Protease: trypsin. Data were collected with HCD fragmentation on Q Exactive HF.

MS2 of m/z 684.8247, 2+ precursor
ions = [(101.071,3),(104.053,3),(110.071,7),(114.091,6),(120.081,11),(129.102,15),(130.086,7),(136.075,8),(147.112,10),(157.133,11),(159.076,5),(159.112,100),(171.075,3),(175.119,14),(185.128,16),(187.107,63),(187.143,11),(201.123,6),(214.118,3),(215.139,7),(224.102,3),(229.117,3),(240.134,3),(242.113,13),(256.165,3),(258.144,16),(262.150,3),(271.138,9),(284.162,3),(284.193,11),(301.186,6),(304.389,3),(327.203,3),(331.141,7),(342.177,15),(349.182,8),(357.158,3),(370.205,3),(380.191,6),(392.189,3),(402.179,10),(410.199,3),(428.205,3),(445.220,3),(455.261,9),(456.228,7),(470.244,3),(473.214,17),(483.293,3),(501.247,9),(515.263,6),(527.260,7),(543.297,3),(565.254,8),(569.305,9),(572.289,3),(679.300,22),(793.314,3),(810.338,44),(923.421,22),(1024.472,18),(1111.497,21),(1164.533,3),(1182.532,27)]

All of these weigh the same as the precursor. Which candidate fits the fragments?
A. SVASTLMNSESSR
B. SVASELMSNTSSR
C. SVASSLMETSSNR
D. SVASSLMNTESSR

The answer is SVASTLMNSESSR, option A.

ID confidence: very strong, 99%
Labelled peaks: 104.053 Imm-M; 159.076 internal AS; 159.112 a2; 175.119 y1; 187.107 b2; 187.143 internal TL-CO; 215.139 internal TL; 240.134 b3-H2O; 258.144 b3; 262.150 y2; 349.182 y3; 565.254 y5; 679.300 y6; 793.314 y7-NH3; 810.338 y7; 923.421 y8; 1024.472 y9; 1111.497 y10; 1164.533 y11-H2O; 1182.532 y11